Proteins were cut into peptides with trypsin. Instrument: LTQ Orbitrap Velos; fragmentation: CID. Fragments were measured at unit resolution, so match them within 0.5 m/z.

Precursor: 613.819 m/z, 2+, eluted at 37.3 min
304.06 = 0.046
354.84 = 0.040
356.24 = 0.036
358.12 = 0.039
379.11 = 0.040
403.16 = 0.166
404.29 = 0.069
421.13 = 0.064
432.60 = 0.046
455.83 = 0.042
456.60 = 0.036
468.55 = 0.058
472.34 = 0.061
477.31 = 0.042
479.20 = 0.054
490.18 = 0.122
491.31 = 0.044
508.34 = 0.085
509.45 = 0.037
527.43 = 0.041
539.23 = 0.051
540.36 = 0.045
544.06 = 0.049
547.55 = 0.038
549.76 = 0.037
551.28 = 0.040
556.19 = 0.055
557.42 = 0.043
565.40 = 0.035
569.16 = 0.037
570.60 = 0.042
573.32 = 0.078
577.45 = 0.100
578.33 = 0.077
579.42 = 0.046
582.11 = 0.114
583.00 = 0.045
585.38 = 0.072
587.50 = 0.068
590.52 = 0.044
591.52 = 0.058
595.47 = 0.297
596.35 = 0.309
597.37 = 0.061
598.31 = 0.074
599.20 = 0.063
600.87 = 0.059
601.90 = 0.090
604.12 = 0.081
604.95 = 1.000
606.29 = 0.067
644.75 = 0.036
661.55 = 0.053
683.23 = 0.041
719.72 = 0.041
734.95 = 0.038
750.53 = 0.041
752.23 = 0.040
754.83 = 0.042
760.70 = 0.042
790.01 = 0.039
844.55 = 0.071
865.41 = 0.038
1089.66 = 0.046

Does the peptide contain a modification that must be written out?
No, nothing to report.

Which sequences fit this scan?
HSEIVGLESQK 99%

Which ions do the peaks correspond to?
604.12 is y5+ | 1089.66 is y10+ | 865.41 is b8+ | 604.95 is parent-H2O++

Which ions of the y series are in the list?
y5 and y10.

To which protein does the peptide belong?
Chromodomain-helicase-DNA-binding protein 6 (CHD6, Q8TD26), residues 2644 to 2654.

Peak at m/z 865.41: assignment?
The signal at m/z 865.41 corresponds to b8+, namely the first 8 residues (HSEIVGLE), charge 1+.